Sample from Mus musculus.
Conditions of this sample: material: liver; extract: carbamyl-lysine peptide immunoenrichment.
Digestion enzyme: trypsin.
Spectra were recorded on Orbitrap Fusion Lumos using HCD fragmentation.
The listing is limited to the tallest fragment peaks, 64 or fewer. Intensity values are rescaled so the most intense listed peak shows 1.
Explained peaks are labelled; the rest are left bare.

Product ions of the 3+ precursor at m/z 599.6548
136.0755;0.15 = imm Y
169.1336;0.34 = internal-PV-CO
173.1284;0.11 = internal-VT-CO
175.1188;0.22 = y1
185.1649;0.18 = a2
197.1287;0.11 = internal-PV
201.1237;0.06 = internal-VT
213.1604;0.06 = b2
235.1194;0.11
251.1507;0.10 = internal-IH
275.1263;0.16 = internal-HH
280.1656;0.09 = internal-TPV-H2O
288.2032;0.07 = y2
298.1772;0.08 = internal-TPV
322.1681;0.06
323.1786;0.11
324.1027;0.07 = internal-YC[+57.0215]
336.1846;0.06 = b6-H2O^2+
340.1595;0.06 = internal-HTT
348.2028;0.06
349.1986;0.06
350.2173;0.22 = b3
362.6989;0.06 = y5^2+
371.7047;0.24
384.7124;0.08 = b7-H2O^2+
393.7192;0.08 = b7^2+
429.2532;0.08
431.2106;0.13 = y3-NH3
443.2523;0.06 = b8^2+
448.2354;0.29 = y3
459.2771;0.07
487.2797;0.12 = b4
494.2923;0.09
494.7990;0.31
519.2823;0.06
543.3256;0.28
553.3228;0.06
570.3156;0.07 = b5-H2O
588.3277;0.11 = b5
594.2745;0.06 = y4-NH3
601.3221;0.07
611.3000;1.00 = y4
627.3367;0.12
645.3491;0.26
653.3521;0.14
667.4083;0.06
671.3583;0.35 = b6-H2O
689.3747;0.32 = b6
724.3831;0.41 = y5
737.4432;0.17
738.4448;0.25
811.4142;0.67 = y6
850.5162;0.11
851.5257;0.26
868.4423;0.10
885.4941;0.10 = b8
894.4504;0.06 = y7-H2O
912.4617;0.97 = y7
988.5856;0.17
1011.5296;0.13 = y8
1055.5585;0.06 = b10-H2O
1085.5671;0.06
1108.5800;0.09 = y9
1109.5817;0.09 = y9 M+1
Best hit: VIHHTTPVTSLYC[+57.0215]LR (prob. 99%)
Calculated mass: 1795.9403 Da
Precursor error: +1.2 ppm
Explained intensity: 69%
Backbone bonds with an ion: 13 of 14
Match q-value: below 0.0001
Protein: Alanine--glyoxylate aminotransferase (Agxt, O35423)
Neutral mass: 1795.943 Da
Order not shown by the fragments: V1-I2